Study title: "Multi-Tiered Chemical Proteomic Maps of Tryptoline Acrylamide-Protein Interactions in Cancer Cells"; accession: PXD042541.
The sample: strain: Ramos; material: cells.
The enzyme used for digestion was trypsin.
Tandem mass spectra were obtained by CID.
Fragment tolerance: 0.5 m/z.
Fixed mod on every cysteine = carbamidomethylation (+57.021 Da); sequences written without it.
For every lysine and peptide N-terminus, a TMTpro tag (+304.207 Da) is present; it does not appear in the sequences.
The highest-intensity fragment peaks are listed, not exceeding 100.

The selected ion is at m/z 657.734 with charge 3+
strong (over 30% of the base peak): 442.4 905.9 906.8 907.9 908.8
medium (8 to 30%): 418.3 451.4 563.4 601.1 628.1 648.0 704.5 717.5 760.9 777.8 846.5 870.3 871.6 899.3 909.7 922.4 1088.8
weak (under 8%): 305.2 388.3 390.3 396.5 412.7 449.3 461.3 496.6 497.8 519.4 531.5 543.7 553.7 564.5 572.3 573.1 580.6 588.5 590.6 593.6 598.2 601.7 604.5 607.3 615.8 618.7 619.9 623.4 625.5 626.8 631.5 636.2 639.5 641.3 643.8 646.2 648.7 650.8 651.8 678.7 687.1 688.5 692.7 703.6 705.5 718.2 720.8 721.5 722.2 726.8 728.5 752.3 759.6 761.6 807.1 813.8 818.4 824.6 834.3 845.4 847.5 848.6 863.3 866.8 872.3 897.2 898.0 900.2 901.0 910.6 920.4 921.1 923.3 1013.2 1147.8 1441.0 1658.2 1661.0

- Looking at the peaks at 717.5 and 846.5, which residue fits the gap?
  Gap: 129.0 | Match: glutamate (E) | Residue mass: 129.0

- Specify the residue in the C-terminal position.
  Arginine (R)

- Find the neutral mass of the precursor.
  1970.180 Da, from (m/z − 1.00728) × 3.

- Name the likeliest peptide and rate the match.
  LLGEEIEYLKR, 99%

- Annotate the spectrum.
  418.3 → b1
442.4 → y4²⁺
531.5 → b2
563.4 → y6²⁺
588.5 → b3
628.1 → y7²⁺
692.7 → y8²⁺
703.6 → y3-NH3
717.5 → b4
777.8 → y10²⁺
846.5 → b5
847.5 → b5 isotope
899.3 → b10²⁺
1088.8 → b7
1441.0 → y9

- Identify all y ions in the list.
  y4, y6, y7, y8, y9 and y10.

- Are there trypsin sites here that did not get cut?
  1, namely after K10.

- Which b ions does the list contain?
  b1, b2, b3, b4, b5, b7 and b10.